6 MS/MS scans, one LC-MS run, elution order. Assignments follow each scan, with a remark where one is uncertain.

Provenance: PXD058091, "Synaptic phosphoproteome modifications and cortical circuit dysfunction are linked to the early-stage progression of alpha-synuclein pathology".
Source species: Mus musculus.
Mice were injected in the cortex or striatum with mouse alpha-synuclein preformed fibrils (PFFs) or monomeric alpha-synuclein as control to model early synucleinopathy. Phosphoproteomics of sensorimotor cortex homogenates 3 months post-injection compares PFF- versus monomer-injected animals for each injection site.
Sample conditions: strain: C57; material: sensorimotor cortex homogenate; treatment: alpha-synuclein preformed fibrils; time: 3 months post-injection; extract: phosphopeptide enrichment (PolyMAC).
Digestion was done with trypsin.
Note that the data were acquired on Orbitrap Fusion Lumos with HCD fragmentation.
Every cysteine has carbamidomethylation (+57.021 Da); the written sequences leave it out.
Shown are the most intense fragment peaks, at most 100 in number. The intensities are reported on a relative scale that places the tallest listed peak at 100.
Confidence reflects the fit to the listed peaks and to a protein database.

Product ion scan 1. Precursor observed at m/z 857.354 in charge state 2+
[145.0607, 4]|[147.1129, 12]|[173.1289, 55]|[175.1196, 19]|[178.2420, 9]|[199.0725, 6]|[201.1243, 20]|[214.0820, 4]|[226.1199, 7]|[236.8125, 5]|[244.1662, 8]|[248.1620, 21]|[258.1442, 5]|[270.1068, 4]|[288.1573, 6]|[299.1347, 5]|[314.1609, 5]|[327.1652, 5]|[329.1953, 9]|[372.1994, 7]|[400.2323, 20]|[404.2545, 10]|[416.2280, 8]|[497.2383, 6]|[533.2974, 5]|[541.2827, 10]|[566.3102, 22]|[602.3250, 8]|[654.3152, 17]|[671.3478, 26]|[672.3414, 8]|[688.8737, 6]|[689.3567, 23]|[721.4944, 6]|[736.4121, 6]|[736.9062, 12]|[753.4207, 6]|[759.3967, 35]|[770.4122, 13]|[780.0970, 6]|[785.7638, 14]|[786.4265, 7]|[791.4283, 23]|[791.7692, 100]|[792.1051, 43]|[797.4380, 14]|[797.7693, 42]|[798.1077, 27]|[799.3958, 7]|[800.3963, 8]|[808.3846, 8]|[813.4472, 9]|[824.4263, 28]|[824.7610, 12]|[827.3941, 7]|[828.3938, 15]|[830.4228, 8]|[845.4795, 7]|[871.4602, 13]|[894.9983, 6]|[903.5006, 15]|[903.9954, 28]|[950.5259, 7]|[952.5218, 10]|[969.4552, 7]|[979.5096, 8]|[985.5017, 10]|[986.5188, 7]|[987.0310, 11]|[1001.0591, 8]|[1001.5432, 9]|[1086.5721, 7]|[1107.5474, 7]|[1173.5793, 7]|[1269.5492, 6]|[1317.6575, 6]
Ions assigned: y(1)+ +K = 147.1129; y(2)+ +T = 248.1620; y(4)+ +GV = 404.2545; y(5)+ +E = 533.2974; b(2)+ +SL = 201.1243; b(3)+ +S = 288.1573; y(6)-H3PO4+ = 602.3250; y(7)-H3PO4+ = 689.3567; b(4)-H2O+ = 327.1652; a(2)+ = 173.1289
Call: SLSGS[Phospho]TNTVSS[Phospho]EGVTK
Confidence: 30%
Other contenders: SLSGSTNT[Phospho]VSS[Phospho]EGVTK (20%); SLSGST[Phospho]NTVSS[Phospho]EGVTK (15%); SLSGS[Phospho]TNTVS[Phospho]SEGVTK (10%)

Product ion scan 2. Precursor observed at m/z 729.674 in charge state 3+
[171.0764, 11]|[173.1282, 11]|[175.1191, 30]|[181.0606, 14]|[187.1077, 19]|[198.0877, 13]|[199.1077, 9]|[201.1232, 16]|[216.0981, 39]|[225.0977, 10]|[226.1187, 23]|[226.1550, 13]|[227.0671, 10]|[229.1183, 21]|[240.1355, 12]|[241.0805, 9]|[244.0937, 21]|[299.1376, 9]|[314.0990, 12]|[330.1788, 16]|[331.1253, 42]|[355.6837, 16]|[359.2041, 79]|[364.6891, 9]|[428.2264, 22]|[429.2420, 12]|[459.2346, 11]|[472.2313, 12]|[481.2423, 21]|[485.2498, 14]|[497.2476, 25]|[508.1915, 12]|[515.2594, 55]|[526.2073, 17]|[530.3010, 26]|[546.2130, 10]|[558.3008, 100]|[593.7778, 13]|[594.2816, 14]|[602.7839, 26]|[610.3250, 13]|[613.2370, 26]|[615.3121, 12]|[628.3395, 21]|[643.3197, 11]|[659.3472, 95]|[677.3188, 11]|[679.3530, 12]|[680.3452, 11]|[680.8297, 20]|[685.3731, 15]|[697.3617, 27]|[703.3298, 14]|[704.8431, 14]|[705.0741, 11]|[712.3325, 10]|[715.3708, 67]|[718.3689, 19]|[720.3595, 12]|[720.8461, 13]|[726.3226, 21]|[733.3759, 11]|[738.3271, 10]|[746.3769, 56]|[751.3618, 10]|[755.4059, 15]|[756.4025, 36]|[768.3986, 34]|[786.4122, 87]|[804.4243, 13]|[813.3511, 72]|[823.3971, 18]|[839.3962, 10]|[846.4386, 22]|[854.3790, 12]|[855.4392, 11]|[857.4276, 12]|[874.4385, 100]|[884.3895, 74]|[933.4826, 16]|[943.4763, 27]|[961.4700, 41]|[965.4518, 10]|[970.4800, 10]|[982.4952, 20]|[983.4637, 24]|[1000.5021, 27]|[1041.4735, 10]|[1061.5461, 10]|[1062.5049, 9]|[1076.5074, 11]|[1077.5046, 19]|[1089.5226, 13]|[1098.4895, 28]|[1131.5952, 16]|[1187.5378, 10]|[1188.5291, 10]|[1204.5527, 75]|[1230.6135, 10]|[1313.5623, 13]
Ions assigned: y(1)+ +R = 175.1191; y(3)+ +PS = 359.2041; y(4)+ +S[Phospho] = 526.2073; y(5)+ +S = 613.2370; y(6)+ +L = 726.3226; y(7)+ +S = 813.3511; y(8)+ +A = 884.3895; y(9)+ +V = 983.4637; y(10)+ +D = 1098.4895; y(12)+ +SQ = 1313.5623; b(4)+ = 459.2346; b(5)+ +V = 558.3008; b(6)+ +T = 659.3472; b(6)++ = 330.1788; b(7)+ +S = 746.3769; b(8)+ +Q = 874.4385; b(9)+ +S = 961.4700; b(9)++ = 481.2423; b(10)+ +Q = 1089.5226; b(11)+ +D = 1204.5527; b(11)++ = 602.7839; y(4)-H3PO4+ = 428.2264; y(4)-H2O+ = 508.1915; y(5)-H3PO4+ = 515.2594; y(6)-H3PO4+ = 628.3395; y(7)-H3PO4+ = 715.3708; y(8)-H3PO4+ = 786.4122; y(9)-H2O+ = 965.4518; y(10)-H3PO4+ = 1000.5021; b(7)-H2O++ = 364.6891; b(9)-H2O+ = 943.4763; b(9)-H2O++ = 472.2313; b(11)-NH3+ = 1187.5378; b(11)-H2O++ = 593.7778; b(12)-H2O++ = 643.3197; a(9)+ = 933.4826; internal-VT-CO = 173.1282; internal-SV = 187.1077; internal-QS-H2O = 198.0877; internal-VT = 201.1232; internal-QS = 216.0981; internal-QD = 244.0937; internal-SQD = 331.1253; b(11)-H2O++ 13C = 594.2816
Call: RQSSVTSQSQDVASLSS[Phospho]PSR
Confidence: 95%
Mods: phosphorylation on S17
Elemental formula: C83H144N29O38P
Taxon: Mus musculus

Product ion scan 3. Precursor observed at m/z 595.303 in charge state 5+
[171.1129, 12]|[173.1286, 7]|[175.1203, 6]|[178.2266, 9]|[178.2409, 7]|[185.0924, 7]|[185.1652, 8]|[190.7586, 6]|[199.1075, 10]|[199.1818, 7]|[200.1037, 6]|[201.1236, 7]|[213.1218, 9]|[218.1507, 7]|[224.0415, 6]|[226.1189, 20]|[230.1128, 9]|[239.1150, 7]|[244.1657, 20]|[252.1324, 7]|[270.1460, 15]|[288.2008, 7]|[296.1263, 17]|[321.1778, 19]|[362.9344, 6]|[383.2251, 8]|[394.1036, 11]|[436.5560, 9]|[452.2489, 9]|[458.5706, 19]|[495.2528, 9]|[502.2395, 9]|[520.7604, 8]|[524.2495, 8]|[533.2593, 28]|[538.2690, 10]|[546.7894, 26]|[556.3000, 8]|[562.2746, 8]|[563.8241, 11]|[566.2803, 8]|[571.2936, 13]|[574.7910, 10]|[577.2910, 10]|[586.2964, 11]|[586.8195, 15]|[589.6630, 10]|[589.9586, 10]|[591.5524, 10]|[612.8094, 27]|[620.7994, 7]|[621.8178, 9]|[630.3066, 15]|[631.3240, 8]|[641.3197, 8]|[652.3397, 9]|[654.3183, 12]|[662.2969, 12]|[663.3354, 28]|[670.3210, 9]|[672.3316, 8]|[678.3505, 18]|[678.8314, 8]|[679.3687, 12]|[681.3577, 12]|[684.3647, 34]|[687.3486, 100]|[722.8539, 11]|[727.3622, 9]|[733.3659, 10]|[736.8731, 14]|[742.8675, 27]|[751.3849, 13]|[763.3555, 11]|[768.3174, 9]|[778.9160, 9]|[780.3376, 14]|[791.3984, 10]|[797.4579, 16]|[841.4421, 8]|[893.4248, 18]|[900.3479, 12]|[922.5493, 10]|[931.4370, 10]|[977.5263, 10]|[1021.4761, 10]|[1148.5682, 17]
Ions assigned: y(3)+ +SSK = 321.1778; y(5)+ +PD = 533.2593; y(6)+ +E = 662.2969; y(8)++ +LK = 452.2489; y(11)+ +SGT = 1148.5682; y(11)++ = 574.7910; y(13)++ +PQ = 687.3486; y(13)+++ = 458.5706; y(14)++ +Q = 751.3849; y(19)+++ = 681.3577; b(2)+ +TP = 199.1075; b(3)+ +A = 270.1460; b(4)+ +L = 383.2251; b(8)+ = 931.4370; b(10)++ +PL = 571.2936; b(11)++ +T = 621.8178; b(12)++ +T = 672.3316; y(11)-NH3++ = 566.2803; y(12)-NH3++ = 630.3066; y(13)-H2O++ = 678.3505; y(13)-NH3++ = 678.8314; y(14)-NH3++ = 742.8675; b(3)-H2O+ = 252.1324; b(11)-H2O++ = 612.8094; b(12)-H2O++ = 663.3354; b(13)-H2O++ = 727.3622; b(14)-H2O++ = 791.3984; a(2)+ = 171.1129; internal-PQ = 226.1189; internal-TQ = 230.1128
Call: TPALS[Phospho]PQRPLTTQQPQSGTLKEPDSSK
Confidence: 95%
Mods: phosphorylation on S5
Elemental formula: C123H207N36O47P
Taxon: Mus musculus

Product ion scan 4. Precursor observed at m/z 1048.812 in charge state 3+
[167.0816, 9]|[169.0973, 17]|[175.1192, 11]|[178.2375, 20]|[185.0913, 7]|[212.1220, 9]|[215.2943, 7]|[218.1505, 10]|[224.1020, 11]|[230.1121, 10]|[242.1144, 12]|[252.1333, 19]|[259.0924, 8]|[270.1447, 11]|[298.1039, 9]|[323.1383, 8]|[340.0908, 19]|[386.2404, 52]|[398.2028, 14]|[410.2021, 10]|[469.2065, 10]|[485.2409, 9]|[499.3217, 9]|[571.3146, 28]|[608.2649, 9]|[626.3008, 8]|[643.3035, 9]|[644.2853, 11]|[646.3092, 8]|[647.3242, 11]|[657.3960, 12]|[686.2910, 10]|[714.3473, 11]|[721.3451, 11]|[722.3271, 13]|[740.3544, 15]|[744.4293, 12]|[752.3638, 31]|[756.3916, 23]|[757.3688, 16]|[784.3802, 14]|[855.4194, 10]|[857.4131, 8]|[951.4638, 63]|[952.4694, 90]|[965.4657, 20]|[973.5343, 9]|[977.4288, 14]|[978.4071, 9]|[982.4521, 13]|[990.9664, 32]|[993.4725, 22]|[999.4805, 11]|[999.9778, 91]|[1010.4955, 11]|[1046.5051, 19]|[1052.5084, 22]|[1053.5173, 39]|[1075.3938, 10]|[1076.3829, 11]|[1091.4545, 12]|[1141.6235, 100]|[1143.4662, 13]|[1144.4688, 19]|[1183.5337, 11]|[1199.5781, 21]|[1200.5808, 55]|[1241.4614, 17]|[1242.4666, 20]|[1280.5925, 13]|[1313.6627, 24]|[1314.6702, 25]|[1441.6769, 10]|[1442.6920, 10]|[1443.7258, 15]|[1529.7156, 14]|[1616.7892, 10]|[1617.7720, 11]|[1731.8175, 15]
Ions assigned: y(2)+ +AK = 218.1505; y(4)+ +PA = 386.2404; y(5)+ +L = 499.3217; y(7)+ +SA = 657.3960; y(8)+ +S = 744.4293; y(10)+ +TQ = 973.5343; y(12)+ +PA = 1141.6235; y(12)++ = 571.3146; b(3)+ +S[Phospho]AT = 340.0908; b(3)-H3PO4+ = 242.1144; b(5)-H3PO4+ = 410.2021; b(11)-H3PO4+ = 1091.4545
Call: S[Phospho]ATPATDGRAT[Phospho]PATEESTVPATQSSALPAAK
Confidence: 35%
Other contenders: SAT[Phospho]PATDGRAT[Phospho]PATEESTVPATQSSALPAAK (25%); S[Phospho]ATPAT[Phospho]DGRATPATEESTVPATQSSALPAAK (5%)

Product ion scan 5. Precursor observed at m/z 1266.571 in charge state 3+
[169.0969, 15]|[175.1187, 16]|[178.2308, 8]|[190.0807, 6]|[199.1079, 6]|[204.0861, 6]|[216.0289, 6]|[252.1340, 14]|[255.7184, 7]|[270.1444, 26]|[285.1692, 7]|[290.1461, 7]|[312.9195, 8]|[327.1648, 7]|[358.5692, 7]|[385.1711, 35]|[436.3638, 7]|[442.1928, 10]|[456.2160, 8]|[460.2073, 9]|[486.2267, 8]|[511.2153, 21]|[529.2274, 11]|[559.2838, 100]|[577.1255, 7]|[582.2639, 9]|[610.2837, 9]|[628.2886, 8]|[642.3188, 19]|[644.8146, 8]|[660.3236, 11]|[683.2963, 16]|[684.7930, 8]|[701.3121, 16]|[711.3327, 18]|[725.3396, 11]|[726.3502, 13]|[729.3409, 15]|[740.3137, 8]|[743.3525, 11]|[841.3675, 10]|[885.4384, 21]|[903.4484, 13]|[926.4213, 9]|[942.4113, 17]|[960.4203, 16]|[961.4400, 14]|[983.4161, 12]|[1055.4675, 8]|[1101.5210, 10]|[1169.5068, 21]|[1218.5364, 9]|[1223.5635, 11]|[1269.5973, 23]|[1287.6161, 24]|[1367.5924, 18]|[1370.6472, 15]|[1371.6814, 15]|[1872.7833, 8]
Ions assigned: y(1)+ +R = 175.1187; y(2)+ +D = 290.1461; y(5)+ +PAT = 559.2838; y(9)+ = 983.4161; y(13)+ = 1367.5924; y(21)++ = 1055.4675; b(8)+ = 701.3121; b(11)+ +SAT = 960.4203; y(6)-H3PO4+ = 642.3188; y(9)-H3PO4+ = 885.4384; y(11)-H3PO4+ = 1101.5210; y(13)-H3PO4+ = 1269.5973; y(14)-H3PO4+ = 1370.6472; y(25)-H2O++ = 1218.5364; b(8)-H2O+ = 683.2963; b(10)-H2O+ = 841.3675; b(11)-H2O+ = 942.4113; internal-PA = 169.0969; internal-TP = 199.1079; internal-ATP-H2O = 252.1340; internal-ATP = 270.1444; internal-PATD = 385.1711; internal-PATDG = 442.1928; internal-PATDGS = 529.2274
Call: SATPATDGSATPATDGSVTPATDGSITPATDGSVT[Phospho]PATDR
Confidence: 50%
Other contenders: SATPATDGSATPATDGSVTPATDGSITPATDGS[Phospho]VTPATDR (35%)
Taxon: Mus musculus

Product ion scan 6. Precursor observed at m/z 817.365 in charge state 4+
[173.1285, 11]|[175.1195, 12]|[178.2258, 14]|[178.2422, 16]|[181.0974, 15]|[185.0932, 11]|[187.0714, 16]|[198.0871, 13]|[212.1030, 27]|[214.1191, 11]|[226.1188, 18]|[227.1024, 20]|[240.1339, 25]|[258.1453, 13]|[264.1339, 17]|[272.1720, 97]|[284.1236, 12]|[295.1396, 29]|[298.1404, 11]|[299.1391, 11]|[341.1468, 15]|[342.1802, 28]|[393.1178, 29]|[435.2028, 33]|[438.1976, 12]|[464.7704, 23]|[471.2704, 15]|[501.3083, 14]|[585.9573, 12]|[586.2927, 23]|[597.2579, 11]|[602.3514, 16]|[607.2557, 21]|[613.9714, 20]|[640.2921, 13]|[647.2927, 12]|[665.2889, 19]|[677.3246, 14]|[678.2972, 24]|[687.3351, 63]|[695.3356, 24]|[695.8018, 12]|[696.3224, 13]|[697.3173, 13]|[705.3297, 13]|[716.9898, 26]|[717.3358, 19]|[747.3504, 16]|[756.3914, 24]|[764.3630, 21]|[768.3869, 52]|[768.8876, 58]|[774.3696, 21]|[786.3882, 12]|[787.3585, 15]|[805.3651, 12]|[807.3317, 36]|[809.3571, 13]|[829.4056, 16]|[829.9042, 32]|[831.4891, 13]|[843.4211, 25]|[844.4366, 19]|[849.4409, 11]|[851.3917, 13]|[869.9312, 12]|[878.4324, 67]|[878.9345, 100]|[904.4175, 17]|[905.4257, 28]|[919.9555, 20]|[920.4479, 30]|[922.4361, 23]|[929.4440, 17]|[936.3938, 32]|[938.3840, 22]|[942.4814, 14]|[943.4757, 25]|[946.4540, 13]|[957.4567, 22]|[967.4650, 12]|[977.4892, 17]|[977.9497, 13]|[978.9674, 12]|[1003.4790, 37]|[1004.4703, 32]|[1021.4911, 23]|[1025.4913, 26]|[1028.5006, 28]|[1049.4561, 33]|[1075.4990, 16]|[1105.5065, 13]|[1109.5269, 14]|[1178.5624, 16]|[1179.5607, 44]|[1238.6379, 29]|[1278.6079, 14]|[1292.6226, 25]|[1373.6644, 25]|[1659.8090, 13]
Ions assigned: y(4)+ = 435.2028; y(6)+ +GD = 607.2557; y(7)+ +A = 678.2972; y(8)+ +E = 807.3317; y(10)+ +LE = 1049.4561; y(13)+ +PVK = 1373.6644; y(13)++ = 687.3351; y(16)++ +PST = 829.9042; y(17)++ +P = 878.4324; y(17)+++ = 585.9573; b(2)+ +EK = 258.1453; y(17)-NH3++ = 869.9312; y(18)-H3PO4++ = 919.9555; y(20)-H3PO4++ = 1025.4913; b(2)-H2O+ = 240.1339; b(7)-H3PO4+ = 764.3630; b(8)-H3PO4+ = 851.3917; b(9)-H3PO4+ = 922.4361; b(10)-H3PO4+ = 1021.4911; b(17)-H2O++ = 938.3840; internal-PDQ = 341.1468; internal-PNT[Phospho] = 393.1178; internal-PPDQ = 438.1976; y(17)+++ 13C = 586.2927; y(17)++ 13C = 878.9345
Call: EKS[Phospho]PPDQSAVPNT[Phospho]PPSTPVKLEEAGDGCAK
Confidence: 60%
Other contenders: EKSPPDQS[Phospho]AVPNT[Phospho]PPSTPVKLEEAGDGCAK (30%)